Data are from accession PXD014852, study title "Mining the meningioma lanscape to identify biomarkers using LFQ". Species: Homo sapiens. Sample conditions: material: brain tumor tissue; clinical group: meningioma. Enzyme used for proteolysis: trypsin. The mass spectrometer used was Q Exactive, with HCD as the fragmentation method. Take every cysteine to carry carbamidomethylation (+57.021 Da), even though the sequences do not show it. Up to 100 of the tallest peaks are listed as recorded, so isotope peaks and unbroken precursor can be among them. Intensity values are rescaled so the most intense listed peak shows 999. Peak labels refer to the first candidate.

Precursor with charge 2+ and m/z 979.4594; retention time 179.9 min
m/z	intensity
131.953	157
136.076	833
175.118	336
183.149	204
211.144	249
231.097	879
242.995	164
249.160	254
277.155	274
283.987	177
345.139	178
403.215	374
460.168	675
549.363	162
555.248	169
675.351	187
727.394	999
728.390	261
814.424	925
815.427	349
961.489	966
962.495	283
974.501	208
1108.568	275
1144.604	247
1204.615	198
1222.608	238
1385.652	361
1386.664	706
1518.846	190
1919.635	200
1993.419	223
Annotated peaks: 175.12 is y1 +R; 403.22 is y3 +PM; 727.39 is y6 +PLN; 814.42 is y7 +S; 961.49 is y8 +F; 1108.57 is y9 +F; 1222.61 is y10 +N; 1385.65 is y11 +Y; 231.10 is b2 +TE; 345.14 is b3 +N; 460.17 is b4 +D; 1204.62 is y10-H2O; 555.25 is b5-H2O; 183.15 is internal PL-CO; 211.14 is internal PL; 249.16 is internal IY-CO; 277.16 is internal IY; 136.08 is Imm-Y; 815.43 is y7 M+1; 962.50 is y8 M+1
Assignment: TENDIYNFFSPLNPMR
Confidence: near certain, 99%
PTMs: none | Elemental formula: C88H128N22O27S | Calculated mass: 1956.9040 Da | Error: +0.1 ppm | Bond coverage: 11 of 15 | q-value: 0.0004 | Protein: Heterogeneous nuclear ribonucleoprotein H2 (HNRNPH2, P55795) | Taxon: Homo sapiens